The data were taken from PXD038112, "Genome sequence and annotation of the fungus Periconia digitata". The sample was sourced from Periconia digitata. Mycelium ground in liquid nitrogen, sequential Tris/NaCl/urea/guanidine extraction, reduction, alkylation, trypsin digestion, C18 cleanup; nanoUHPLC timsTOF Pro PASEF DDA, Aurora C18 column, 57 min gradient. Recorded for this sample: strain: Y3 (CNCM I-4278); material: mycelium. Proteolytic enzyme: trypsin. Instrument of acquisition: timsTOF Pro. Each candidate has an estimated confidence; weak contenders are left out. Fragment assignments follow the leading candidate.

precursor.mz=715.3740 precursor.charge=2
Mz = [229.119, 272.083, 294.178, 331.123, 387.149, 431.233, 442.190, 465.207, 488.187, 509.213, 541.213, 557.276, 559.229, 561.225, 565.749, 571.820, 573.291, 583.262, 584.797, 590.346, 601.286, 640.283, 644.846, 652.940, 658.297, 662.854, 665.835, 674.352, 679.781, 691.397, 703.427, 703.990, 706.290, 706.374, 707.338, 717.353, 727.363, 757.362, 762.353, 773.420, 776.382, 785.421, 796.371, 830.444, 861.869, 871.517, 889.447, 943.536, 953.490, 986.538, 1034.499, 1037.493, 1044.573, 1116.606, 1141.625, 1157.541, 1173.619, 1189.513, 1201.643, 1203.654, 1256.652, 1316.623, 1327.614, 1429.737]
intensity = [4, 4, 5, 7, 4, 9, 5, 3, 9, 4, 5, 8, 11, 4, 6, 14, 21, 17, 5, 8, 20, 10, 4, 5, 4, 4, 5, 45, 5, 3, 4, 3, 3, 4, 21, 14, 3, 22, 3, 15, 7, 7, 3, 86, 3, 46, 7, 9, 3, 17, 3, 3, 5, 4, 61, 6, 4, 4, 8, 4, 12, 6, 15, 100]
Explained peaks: {"y6": 590.346, "y7": 703.427, "y9": 871.517, "y10": 986.538, "y12": 1201.643, "y13 2+": 665.835, "b2": 229.119, "b5": 559.229, "b9": 953.490, "b5-H2O": 541.213, "prec-H2O 2+": 706.374, "prec": 1429.737}
Plausible peptides:
1) VESQDPALLSATAK 90%
Elemental formula: C61H104N16O23
Calculated mass: 1428.7460 Da
Mass error: -8.8 ppm
Protein match: RAVE subunit 2/Rogdi (PDIGIT_LOCUS8900, A0A9W4UHJ3)
Protein's organism: Periconia digitata
Precursor neutral mass: 1428.733 Da
Probably mixed in: SSDPTIGVGSVAAGGR [z=2] - b4 387.149, y5 431.233, b7 658.297, y8 674.352, b8 757.362, y9 773.420, y10 830.444, y12 1044.573, y13 1141.625, y14 1256.652